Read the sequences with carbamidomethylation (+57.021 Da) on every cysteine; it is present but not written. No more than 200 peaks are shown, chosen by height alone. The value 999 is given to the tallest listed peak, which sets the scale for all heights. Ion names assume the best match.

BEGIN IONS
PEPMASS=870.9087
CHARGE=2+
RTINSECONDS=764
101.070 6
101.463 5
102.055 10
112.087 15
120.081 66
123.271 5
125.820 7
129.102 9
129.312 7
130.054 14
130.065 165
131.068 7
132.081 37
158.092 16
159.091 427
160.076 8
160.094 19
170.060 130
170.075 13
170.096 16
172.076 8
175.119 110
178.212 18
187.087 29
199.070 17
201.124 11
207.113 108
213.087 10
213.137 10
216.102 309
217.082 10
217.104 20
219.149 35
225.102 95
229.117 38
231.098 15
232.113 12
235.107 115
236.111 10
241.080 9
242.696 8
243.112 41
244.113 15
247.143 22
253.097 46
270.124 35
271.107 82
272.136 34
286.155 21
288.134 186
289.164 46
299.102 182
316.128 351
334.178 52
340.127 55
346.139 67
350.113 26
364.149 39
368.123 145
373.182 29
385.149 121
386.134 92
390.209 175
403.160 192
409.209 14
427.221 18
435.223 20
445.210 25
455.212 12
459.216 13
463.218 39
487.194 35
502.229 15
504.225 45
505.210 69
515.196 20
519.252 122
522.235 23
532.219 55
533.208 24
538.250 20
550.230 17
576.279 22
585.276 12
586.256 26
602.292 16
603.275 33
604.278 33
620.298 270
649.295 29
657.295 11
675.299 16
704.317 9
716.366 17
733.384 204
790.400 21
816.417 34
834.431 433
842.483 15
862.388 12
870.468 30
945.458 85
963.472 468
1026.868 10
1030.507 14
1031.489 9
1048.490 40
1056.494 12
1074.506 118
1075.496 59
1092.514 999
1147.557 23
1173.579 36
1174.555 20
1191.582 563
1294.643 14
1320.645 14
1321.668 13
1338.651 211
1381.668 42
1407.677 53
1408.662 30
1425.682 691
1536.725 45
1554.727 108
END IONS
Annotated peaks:
- y1 +R, 175.119
- y2 +N, 289.164
- y3 +T, 390.209
- y4 +E, 519.252
- y5 +T, 620.298
- y6 +L, 733.384
- y7 +T, 834.431
- y8 +E, 963.472
- y9 +E, 1092.514
- y10 +V, 1191.582
- y11 +F, 1338.651
- y12 +S, 1425.682
- y13 +E, 1554.727
- b2 +WE, 316.128
- b3 +S, 403.160
- b4 +F, 550.230
- b5 +V, 649.295
- y1-NH3, 158.092
- y2-NH3, 272.136
- y3-NH3, 373.182
- y4-NH3, 502.229
- y5-H2O, 602.292
- y5-NH3, 603.275
- y7-H2O, 816.417
- y7-NH3^2, 409.209
- y8-H2O, 945.458
- y9-H2O, 1074.506
- y9-NH3, 1075.496
- y9-NH3^2, 538.250
- y10-H2O, 1173.579
- y10-NH3, 1174.555
- y11-H2O, 1320.645
- y12-H2O, 1407.677
- y12-NH3, 1408.662
- y13-H2O, 1536.725
- b3-H2O, 385.149
- b4-H2O, 532.219
- a2, 288.134
- a4, 522.235
- precursor-NH3^2, 862.388
- int ES-H2O, 199.070
- int VE-CO, 201.124
- int SF-CO, 207.113
- int ET-H2O, 213.087
- int ES, 217.082
- int FV-CO, 219.149
- int VE, 229.117
- int ET, 231.098
- int SF, 235.107
- int FV, 247.143
- int SFV, 334.178
- int ESF-H2O, 346.139
- int ESF, 364.149
- int ESFV, 463.218
- imm. E, 102.055
- imm. R-NH3, 112.087
- imm. F, 120.081
- imm. W, 159.091
- imm. W+i, 160.094
- int SF+i, 236.111
Proposed peptide: WESFVEETLTETNR
Chance of being right: 99%
PTMs: none | Chemical formula: C76H113N19O28 | Calculated mass: 1739.8002 Da | Share of listed intensity explained: 75% | Bonds covered: 13 of 13 | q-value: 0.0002

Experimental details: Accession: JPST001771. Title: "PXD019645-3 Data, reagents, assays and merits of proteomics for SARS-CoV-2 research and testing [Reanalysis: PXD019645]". Experimental condition: material: cells. enzyme=trypsin. Instrument: Orbitrap Fusion Lumos.